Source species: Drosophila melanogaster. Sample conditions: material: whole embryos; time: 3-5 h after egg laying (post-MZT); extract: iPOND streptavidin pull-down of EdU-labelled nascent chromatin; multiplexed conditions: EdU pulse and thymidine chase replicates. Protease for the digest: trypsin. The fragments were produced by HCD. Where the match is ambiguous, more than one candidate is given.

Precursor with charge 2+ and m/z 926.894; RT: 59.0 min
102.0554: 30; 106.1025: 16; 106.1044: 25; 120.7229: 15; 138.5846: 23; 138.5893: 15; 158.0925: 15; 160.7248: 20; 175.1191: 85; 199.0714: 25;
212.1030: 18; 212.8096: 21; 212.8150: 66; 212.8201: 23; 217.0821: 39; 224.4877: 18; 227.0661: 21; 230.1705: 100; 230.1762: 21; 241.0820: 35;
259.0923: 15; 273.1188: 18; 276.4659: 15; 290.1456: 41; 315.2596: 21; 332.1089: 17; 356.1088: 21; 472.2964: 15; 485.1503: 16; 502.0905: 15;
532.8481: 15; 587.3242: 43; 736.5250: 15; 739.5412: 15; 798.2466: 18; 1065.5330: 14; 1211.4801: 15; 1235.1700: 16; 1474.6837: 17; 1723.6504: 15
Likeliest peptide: (+229.16)-LEDEEEDEESEDR
Estimated confidence: strong
Mods: a TMT 6/10/11-plex tag on the N-terminus
Chemical formula: C70[13C]4H114N17[15N]O37
Theoretical neutral mass: 1851.7697 Da
Share of listed intensity explained: 38%
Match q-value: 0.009
Source protein: Zinc finger protein swm (swm, Q9VIV2)
Residues: 1046-1058
Annotation:
ion	m/z
Imm-E	102.0554
y1-NH3	158.0925
y1	175.1191
whole tag	230.1705
y2-NH3	273.1188
y2	290.1456
a1	315.2596
int SED	332.1089
b2	472.2964
b3	587.3242